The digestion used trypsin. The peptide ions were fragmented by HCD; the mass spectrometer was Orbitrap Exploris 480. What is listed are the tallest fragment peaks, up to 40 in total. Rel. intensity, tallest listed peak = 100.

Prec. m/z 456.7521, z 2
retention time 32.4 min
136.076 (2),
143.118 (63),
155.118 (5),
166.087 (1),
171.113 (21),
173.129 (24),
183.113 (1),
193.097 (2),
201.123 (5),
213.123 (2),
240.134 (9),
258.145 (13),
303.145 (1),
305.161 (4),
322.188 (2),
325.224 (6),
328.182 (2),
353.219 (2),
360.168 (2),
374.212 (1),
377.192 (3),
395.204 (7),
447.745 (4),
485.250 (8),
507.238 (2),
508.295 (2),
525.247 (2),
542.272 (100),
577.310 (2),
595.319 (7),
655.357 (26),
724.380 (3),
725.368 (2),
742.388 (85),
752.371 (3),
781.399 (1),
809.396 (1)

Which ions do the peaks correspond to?
| m/z | ion |
|---|---|
| 166.09 | y1 +F |
| 322.19 | y2 +R |
| 485.25 | y3 +Y |
| 542.27 | y4 +G |
| 655.36 | y5 +I |
| 328.18 | y5++ |
| 742.39 | y6 +S |
| 171.11 | b2 +GL |
| 258.15 | b3 +S |
| 374.21 | b7++ |
| 305.16 | y2-NH3 |
| 525.25 | y4-NH3 |
| 724.38 | y6-H2O |
| 725.37 | y6-NH3 |
| 240.13 | b3-H2O |
| 353.22 | b4-H2O |
| 143.12 | a2 |
| 447.75 | prec-H2O++ |
| 173.13 | int LS-CO |
| 183.11 | int LS-H2O |
| 201.12 | int LS |
| 377.19 | int GYR |
| 136.08 | imm(Y) |

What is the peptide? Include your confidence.
1) GLSIGYRF: 0.99

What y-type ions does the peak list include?
y1, y2, y3, y4, y5 and y6.